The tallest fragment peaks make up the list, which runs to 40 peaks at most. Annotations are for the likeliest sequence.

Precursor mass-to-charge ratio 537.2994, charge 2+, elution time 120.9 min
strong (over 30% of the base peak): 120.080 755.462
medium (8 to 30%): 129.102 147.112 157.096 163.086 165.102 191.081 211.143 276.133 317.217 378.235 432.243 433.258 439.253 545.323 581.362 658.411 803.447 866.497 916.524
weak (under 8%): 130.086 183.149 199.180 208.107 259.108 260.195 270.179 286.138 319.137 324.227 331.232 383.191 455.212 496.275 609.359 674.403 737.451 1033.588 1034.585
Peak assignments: 147.11 -> y1 +K | 260.20 -> y2 +L | 317.22 -> y3 +G | 432.24 -> y4 +D | 545.32 -> y5 +L | 658.41 -> y6 +L | 755.46 -> y7 +P | 378.24 -> y7(2+) | 191.08 -> b1 +[Carbamyl]-F | 319.14 -> b2 +Q | 129.10 -> y1-H2O | 130.09 -> y1-NH3 | 737.45 -> y7-H2O | 866.50 -> y8-NH3 | 433.26 -> y8-H2O(2+) | 163.09 -> a1 | 183.15 -> internal PL-CO | 211.14 -> internal PL | 286.14 -> internal LDG | 324.23 -> internal PLL | 439.25 -> internal PLLD | 496.28 -> internal PLLDG | 609.36 -> internal PLLDGL | 120.08 -> F immonium
Assignment: [Carbamyl]-FQPLLDGLK
Confidence in the match: very strong, 99%
Lower-ranked matches: none in contention
PTMs: carbamylation on the N-terminus
Chemical formula: C50H80N12O14
Monoisotopic mass: 1072.5917 Da
Mass error: -6.9 ppm
Intensity explained: 74%
Backbone bonds with an ion: 8 of 8
Stretches of unproven order: none

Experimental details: The sample originates from Homo sapiens. Sample details: run type: fraction series; strain: HEK293; material: cells; dose: 1 mg peptide; fraction: 01. Digest: trypsin. The technique used to fragment the peptides was HCD.